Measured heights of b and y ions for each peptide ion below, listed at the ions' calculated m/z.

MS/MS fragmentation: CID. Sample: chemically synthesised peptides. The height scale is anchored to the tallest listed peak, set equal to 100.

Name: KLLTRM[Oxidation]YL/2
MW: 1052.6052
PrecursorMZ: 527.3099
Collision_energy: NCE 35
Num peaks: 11
242.186 9 b2+
295.165 3 y2+
355.270 6 b3+
461.763 32 b7++
463.262 3 y7++
598.302 9 y4+
612.419 6 b5+
699.349 35 y5+
812.433 100 y6+
922.518 9 b7+
925.518 74 y7+

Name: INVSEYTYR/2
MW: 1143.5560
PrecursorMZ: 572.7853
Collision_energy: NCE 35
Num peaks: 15
228.134 45 b2+
327.203 23 b3+
338.182 8 y2+
414.235 6 b4+
439.230 11 y3+
459.222 4 y7++
516.243 3 y8++
543.277 7 b5+
602.293 27 y4+
706.341 4 b6+
731.336 27 y5+
807.388 2 b7+
818.368 100 y6+
917.436 70 y7+
1031.479 9 y8+

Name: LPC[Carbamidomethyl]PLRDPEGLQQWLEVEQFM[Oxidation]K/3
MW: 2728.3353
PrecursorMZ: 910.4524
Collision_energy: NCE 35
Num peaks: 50
294.148 2 y2+
371.175 8 b3+
426.723 3 b7++
441.217 11 y3+
468.228 4 b4+
539.771 5 b9++
568.282 7 b10++
569.275 22 y4+
581.312 2 b5+
613.300 7 y9++
624.824 21 b11++
677.329 5 y10++
688.853 31 b12++
698.318 47 y5+
737.413 8 b6+
741.358 7 y11++
752.882 60 b13++
797.386 49 y6+
826.411 3 y13++
845.922 100 b14++
852.440 30 b7+
890.932 3 y14++
902.464 10 b15++
926.429 59 y7+
939.459 16 y15++
949.492 2 b8+
966.985 53 b16++
996.972 3 y16++
1016.520 42 b17++
1039.513 78 y8+
1075.023 4 y17++
1078.535 10 b9+
1081.041 47 b18++
1131.565 2 y18++
1135.556 10 b10+
1145.070 32 b19++
1180.091 67 y19++
1218.604 14 b20++
1225.592 46 y9+
1248.641 19 b11+
1260.107 32 y20++
1292.122 24 b21++
1308.633 2 y21++
1353.651 20 y10+
1376.699 13 b12+
1481.709 5 y11+
1504.758 6 b13+
1651.815 2 y13+
1690.837 1 b14+
1877.910 1 y15+

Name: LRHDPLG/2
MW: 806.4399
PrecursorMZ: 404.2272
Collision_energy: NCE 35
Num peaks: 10
189.123 4 y2+
261.643 5 b4++
270.192 6 b2+
286.176 44 y3+
310.169 46 b5++
347.685 2 y6++
366.711 100 b6++
522.278 83 b4+
538.262 4 y5+
619.331 21 b5+

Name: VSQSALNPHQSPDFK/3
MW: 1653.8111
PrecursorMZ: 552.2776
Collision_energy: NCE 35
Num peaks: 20
187.108 5 b2+
294.181 20 y2+
297.150 4 y5++
315.166 2 b3+
402.198 3 b4+
429.709 6 y7++
473.235 9 b5+
478.235 15 y8++
535.257 21 y9++
586.320 4 b6+
591.799 53 y10++
593.293 2 y5+
627.317 17 y11++
670.833 100 y12++
681.326 14 b13++
700.362 4 b7+
721.352 1 y6+
734.863 34 y13++
778.379 46 y14++
955.463 2 y8+

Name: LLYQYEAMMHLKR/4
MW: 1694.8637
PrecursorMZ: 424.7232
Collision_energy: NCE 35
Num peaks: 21
175.119 2 y1+
185.124 1 y4+++
227.175 8 b2+
272.484 1 y6+++
296.163 6 y7+++
339.177 2 y8+++
342.702 4 y5++
390.239 5 b3+
393.532 8 y9+++
408.223 18 y6++
416.298 16 y3+
443.741 100 y7++
490.572 31 y11+++
508.262 34 y8++
518.297 28 b4+
528.267 4 y12+++
553.357 2 y4+
589.794 9 y9++
653.823 1 y10++
681.361 13 b5+
810.403 3 b6+

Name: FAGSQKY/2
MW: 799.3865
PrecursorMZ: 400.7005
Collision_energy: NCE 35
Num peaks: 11
182.081 9 y1+
219.113 43 b2+
276.134 3 b3+
310.176 4 y2+
363.166 2 b4+
438.235 3 y3+
491.225 3 b5+
525.267 4 y4+
582.288 100 y5+
619.320 10 b6+
653.325 12 y6+

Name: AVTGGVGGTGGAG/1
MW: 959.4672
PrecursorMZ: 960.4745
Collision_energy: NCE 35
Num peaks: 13
419.188 4 y6+
476.210 42 y7+
485.272 6 b6+
542.293 10 b7+
575.278 8 y8+
599.315 8 b8+
632.300 16 y9+
689.321 44 y10+
700.362 22 b9+
757.384 16 b10+
790.369 94 y11+
814.405 20 b11+
885.442 100 b12+

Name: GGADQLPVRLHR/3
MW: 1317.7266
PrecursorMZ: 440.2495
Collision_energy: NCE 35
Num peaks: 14
175.119 2 y1+
186.087 6 b3+
291.185 2 y4++
301.114 7 b4+
340.719 3 y5++
389.246 49 y6++
425.262 3 y3+
429.173 5 b5+
445.788 15 y7++
509.817 29 y8++
542.257 4 b6+
567.331 100 y9++
572.815 1 b11++
602.849 25 y10++

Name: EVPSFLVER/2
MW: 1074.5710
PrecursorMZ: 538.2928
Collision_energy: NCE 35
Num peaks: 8
229.118 5 b2+
304.162 8 y2+
403.230 9 y3+
424.237 100 y7++
516.314 8 y4+
663.382 2 y5+
750.414 1 y6+
847.467 25 y7+

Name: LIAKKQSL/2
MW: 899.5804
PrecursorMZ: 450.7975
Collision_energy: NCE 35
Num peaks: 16
219.134 5 y2+
227.175 23 b2+
298.213 4 b3+
337.713 35 y6++
341.734 4 b6++
347.193 2 y3+
385.250 17 b7++
394.255 58 y7++
426.307 1 b4+
475.287 9 y4+
554.402 3 b5+
603.382 12 y5+
674.420 100 y6+
682.461 8 b6+
769.493 2 b7+
787.504 5 y7+

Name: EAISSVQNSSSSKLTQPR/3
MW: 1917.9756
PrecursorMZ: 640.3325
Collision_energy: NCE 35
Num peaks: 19
201.087 2 b2+
272.172 1 y2+
314.171 2 b3+
400.230 2 y3+
401.203 1 b4+
415.248 2 y7++
501.278 7 y4+
545.796 7 y10++
587.304 1 b6+
602.818 27 y11++
614.362 3 y5+
666.847 48 y12++
709.860 2 b14++
715.362 1 b7+
716.381 28 y13++
742.457 1 y6+
759.897 60 y14++
803.413 100 y15++
859.955 19 y16++

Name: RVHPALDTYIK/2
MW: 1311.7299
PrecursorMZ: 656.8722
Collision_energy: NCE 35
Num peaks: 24
256.177 1 b2+
260.197 12 y2+
281.166 2 b5++
337.708 1 b6++
393.236 21 b3+
395.222 8 b7++
423.260 9 y3+
445.746 26 b8++
490.288 2 b4+
524.308 77 y4+
527.277 22 b9++
561.326 9 b5+
583.819 10 b10++
639.335 21 y5+
674.410 11 b6+
752.419 4 y6+
789.437 100 b7+
823.456 1 y7+
890.484 15 b8+
920.509 21 y8+
1053.548 47 b9+
1057.568 4 y9+
1156.636 4 y10+
1166.632 36 b10+

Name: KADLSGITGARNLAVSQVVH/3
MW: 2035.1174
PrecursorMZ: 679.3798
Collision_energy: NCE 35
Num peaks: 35
255.145 6 y2+
315.166 4 b3+
354.214 1 y3+
428.250 2 b4+
482.272 1 y4+
515.282 2 b5+
535.801 2 b11++
561.823 1 y10++
569.304 8 y5+
572.304 1 b6+
592.823 7 b12++
597.341 2 y11++
625.852 5 y12++
649.365 4 b13++
668.373 6 y6+
684.883 4 b14++
685.388 6 b7+
732.918 3 y14++
734.418 19 b15++
739.410 4 y7+
761.428 14 y15++
777.934 7 b16++
786.436 4 b8+
804.944 29 y16++
841.963 28 b17++
843.457 4 b9+
852.494 3 y8+
861.487 22 y17++
891.497 63 b18++
914.494 1 b10+
919.000 32 y18++
941.031 100 b19++
954.518 51 y19++
966.537 2 y9+
1467.828 2 b15+